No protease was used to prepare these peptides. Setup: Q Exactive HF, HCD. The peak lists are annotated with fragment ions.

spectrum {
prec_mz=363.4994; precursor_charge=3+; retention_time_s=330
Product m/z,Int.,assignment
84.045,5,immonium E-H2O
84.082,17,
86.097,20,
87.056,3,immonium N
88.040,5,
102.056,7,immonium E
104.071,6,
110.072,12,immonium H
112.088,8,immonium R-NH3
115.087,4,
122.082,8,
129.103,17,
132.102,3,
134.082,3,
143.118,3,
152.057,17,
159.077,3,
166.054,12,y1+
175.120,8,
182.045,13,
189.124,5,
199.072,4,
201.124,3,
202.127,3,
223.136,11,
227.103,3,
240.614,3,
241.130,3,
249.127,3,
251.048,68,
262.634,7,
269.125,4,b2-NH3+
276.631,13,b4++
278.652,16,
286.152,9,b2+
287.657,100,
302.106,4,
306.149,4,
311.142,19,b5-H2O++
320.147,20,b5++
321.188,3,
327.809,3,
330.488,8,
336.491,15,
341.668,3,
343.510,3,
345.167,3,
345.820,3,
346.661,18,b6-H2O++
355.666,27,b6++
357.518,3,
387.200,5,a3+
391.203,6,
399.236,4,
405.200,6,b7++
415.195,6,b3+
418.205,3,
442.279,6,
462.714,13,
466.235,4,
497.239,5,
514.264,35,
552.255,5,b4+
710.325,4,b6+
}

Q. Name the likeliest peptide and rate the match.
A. REEHSAVNM[Oxidation]
Estimated confidence: 99%
Lower-ranked matches: none

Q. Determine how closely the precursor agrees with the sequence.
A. Using the theoretical m/z of 363.4978, one obtains an error of +4.3 ppm.

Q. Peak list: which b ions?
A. b2, b3, b4, b5, b6 and b7.

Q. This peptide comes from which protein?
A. DNA-directed RNA polymerase I subunit RPA2 (POLR1B, Q9H9Y6), residues 216 to 224.